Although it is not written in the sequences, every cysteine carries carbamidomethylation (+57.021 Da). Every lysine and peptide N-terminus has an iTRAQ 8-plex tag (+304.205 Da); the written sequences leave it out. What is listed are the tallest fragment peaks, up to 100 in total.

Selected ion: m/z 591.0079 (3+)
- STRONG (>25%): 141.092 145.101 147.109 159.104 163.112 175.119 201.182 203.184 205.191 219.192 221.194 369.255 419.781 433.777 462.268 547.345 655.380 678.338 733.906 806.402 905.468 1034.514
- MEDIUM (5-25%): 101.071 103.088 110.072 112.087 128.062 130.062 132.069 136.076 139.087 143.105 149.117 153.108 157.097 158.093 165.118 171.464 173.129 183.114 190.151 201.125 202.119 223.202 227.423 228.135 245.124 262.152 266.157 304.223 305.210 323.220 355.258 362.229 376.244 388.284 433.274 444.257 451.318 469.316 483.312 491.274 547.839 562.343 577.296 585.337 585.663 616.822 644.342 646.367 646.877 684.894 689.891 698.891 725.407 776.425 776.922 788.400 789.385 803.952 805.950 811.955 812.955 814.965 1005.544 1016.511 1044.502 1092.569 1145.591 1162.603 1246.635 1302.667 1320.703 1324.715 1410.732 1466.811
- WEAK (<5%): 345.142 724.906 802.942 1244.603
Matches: {"KEVQTDSISR": "99%"}
Precursor mass error: -4.4 ppm
Share of listed intensity explained: 44%
Precursor neutral mass: 1770.002 Da
Order not shown by the fragments: none
Peak labels: y1 +R at 175.119, y2 +S at 262.152, y4 +SI at 462.268, y5 +D at 577.296, y6 +T at 678.338, y7 +Q at 806.402, y8 +V at 905.468, y9 +E at 1034.514, b1(2+) +K at 369.255, b2(2+) +E at 433.777, b3(2+) +V at 483.312, b4(2+) +Q at 547.345, b6(2+) +TD at 655.380, b7(2+) +S at 698.891, y1-NH3 at 158.093, y2-NH3 at 245.124, y4-H2O at 444.257, y7-H2O at 788.400, y7-NH3 at 789.385, y9-H2O at 1016.511, b6-H2O(2+) at 646.367, b6-NH3(2+) at 646.877, b7-H2O(2+) at 689.891, p-NH3(3+) at 585.337, int(VQ) at 228.135, int(QTD) at 345.142, Imm-Q at 101.071, Imm-R-NH3 at 112.087, intact tag at 305.210

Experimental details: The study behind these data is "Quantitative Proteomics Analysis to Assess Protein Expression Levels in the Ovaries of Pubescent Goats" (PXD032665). Derived from Capra hircus. Sample details: strain: Anhui white goat; material: ovary; itraq mix: prepubertal and pubertal ovaries. Digestion of the proteins employed trypsin. Instrument for these spectra: Q Exactive HF.